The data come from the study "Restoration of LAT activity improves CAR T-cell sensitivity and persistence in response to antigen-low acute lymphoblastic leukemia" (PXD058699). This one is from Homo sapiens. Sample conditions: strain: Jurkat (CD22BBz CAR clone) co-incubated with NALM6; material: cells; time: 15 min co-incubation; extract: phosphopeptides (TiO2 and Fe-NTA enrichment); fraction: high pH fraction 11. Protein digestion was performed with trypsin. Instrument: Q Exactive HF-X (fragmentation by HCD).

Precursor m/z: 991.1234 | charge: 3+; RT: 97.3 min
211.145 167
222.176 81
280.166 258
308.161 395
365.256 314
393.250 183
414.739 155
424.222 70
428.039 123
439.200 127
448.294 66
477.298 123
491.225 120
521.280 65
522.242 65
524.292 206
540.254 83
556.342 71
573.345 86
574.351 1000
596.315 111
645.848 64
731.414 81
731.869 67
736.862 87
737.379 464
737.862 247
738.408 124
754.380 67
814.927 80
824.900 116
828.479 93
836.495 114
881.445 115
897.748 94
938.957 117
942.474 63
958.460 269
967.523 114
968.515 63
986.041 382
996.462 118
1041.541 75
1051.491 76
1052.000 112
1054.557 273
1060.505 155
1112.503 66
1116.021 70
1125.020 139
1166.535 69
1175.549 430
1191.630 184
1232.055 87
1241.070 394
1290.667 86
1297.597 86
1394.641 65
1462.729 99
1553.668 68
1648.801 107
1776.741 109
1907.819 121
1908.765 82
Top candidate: LS[Phospho]PIMTEQDDLGEGDVHSMVYPPSAAK[Label:2H(4)], firm
Elemental formula: C124H192[2H]4N31O47PS2
Theoretical neutral mass: 2970.3330 Da
Matched intensity: 61%
Bonds covered: 18 of 26
Protein's organism: Homo sapiens
Residues whose order the peaks leave open: L1-P3, G12-E13, G14-D15, V20-Y21, P23-A25, A26-K27
Peak annotations:
211.145 167 = PI internal
222.176 81 = y2
280.166 258 = b3-H3PO4
308.161 395 = ?
365.256 314 = ?
393.250 183 = b4-H3PO4
414.739 155 = ?
424.222 70 = PPSAA internal
428.039 123 = ?
439.200 127 = ?
448.294 66 = ?
477.298 123 = y5
491.225 120 = b4
521.280 65 = ?
522.242 65 = ?
524.292 206 = b5-H3PO4
540.254 83 = ?
556.342 71 = y6-H2O
573.345 86 = ?
574.351 1000 = y6
596.315 111 = y11^2
645.848 64 = y12^2
731.414 81 = ?
731.869 67 = y14^2
736.862 87 = ?
737.379 464 = ?
737.862 247 = ?
738.408 124 = ?
754.380 67 = b7-H3PO4
814.927 80 = ?
824.900 116 = y16^2
828.479 93 = ?
836.495 114 = y8
881.445 115 = y17^2
897.748 94 = ?
938.957 117 = y18^2
942.474 63 = ?
958.460 269 = precursor-H3PO4^3
967.523 114 = y9
968.515 63 = ?
986.041 382 = ?
996.462 118 = y19^2
1041.541 75 = ?
1051.491 76 = y20-H2O^2
1052.000 112 = y20-NH3^2
1054.557 273 = y10
1060.505 155 = y20^2
1112.503 66 = b10-H3PO4
1116.021 70 = y21-H2O^2
1125.020 139 = y21^2
1166.535 69 = y22-H2O^2
1175.549 430 = y22^2
1191.630 184 = y11
1232.055 87 = y23-H2O^2
1241.070 394 = y23^2
1290.667 86 = y12
1297.597 86 = y24^2
1394.641 65 = ?
1462.729 99 = y14
1553.668 68 = ?
1648.801 107 = y16
1776.741 109 = ?
1907.819 121 = ?
1908.765 82 = ?